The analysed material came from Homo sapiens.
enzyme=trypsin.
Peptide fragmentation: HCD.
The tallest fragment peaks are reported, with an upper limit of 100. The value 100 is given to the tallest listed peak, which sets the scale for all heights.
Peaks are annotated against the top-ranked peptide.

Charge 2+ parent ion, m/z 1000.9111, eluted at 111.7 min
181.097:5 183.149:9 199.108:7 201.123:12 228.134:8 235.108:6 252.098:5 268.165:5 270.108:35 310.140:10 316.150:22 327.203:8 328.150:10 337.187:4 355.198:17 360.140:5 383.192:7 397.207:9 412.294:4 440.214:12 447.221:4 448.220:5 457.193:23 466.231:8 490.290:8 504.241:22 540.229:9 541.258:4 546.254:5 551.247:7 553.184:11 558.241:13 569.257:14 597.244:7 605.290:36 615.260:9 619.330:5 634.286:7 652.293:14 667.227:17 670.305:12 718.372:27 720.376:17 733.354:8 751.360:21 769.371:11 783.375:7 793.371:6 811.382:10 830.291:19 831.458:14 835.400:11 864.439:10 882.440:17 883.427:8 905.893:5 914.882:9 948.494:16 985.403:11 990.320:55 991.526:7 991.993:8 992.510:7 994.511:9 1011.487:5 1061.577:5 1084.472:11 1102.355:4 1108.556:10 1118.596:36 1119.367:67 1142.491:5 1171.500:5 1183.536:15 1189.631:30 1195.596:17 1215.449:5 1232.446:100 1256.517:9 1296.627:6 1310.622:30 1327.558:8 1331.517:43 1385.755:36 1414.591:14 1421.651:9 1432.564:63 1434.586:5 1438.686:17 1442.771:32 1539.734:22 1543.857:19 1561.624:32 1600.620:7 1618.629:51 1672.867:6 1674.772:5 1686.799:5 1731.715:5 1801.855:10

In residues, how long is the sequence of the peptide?
Residue count: 17.

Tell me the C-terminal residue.
R, arginine.

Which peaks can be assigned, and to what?
m/z 667.23: y5
m/z 830.29: y6 +Y
m/z 990.32: y7 +C[Carbamidomethyl]
m/z 1119.37: y8 +E
m/z 1232.45: y9 +L
m/z 1331.52: y10 +V
m/z 1432.56: y11 +T
m/z 1618.63: y13 +GE
m/z 1731.72: y14 +L
m/z 914.88: y15++ +P
m/z 270.11: b3 +DGP
m/z 383.19: b4 +L
m/z 440.21: b5 +G
m/z 569.26: b6 +E
m/z 670.31: b7 +T
m/z 769.37: b8 +V
m/z 1600.62: y13-H2O
m/z 252.10: b3-H2O
m/z 551.25: b6-H2O
m/z 652.29: b7-H2O
m/z 751.36: b8-H2O
m/z 864.44: b9-H2O
m/z 355.20: a4
m/z 541.26: a6
m/z 201.12: int. TV
m/z 268.17: int. GPL
m/z 397.21: int. PLGE

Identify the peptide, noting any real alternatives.
DGPLGETVLEC[Carbamidomethyl]YN[Deamidated]C[Carbamidomethyl]GC[Carbamidomethyl]R
Certainty: firm
Other candidates: n/a

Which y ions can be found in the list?
y5, y6, y7, y8, y9, y10, y11, y13, y14 and y15.

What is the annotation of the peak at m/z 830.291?
Peak m/z 830.291 -> y6: the last 6 residues (YNCGCR), charge 1+.